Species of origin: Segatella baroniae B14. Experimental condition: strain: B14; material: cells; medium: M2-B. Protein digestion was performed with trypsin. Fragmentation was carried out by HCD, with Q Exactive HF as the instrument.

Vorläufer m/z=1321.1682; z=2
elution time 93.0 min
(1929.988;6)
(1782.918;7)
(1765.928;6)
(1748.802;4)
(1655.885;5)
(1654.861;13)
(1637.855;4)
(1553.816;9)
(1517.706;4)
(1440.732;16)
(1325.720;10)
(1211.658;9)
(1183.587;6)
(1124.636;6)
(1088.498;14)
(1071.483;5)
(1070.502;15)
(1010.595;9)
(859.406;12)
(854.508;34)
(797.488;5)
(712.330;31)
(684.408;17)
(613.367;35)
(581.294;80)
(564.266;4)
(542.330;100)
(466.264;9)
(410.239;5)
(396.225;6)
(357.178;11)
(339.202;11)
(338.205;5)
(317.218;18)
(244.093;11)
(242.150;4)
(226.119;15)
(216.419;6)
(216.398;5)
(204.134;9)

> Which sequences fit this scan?
1. [-17.0265]-QLIQDMFQTLDNSNGVGLAAPQIGK, probability 0.99

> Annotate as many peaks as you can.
[(542.33, "y5"), (581.29, "b5"), (613.37, "y6"), (854.51, "y9"), (712.33, "b6"), (317.22, "y3"), (684.41, "y7"), (1440.73, "y15"), (226.12, "internal-PQ"), (1070.50, "b9-H2O"), (1088.50, "b9"), (1654.86, "y17"), (859.41, "b7"), (339.20, "internal-PQI"), (244.09, "internal-QD"), (357.18, "internal-IQD"), (1325.72, "y14"), (204.13, "y2"), (1211.66, "y13"), (1010.60, "y11"), (1553.82, "y16"), (466.26, "b4"), (1782.92, "y18"), (1929.99, "y19"), (1183.59, "b10-H2O"), (1765.93, "y18-NH3"), (1124.64, "y12"), (396.23, "internal-PQIG"), (410.24, "internal-APQI"), (338.21, "b3"), (797.49, "y8"), (1071.48, "b9-NH3"), (564.27, "b5-NH3"), (242.15, "internal-IQ"), (1517.71, "b13"), (1637.86, "y17-NH3")]

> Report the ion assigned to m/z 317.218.
m/z 317.218 is y3: the last 3 residues (IGK), charge 1+.

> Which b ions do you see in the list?
b3, b4, b5, b6, b7, b9 and b13.

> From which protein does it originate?
Peptide deformylase (def, D8DUP0), residues 29 to 53.

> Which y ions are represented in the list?
y2, y3, y5, y6, y7, y8, y9, y11, y12, y13, y14, y15, y16, y17, y18 and y19.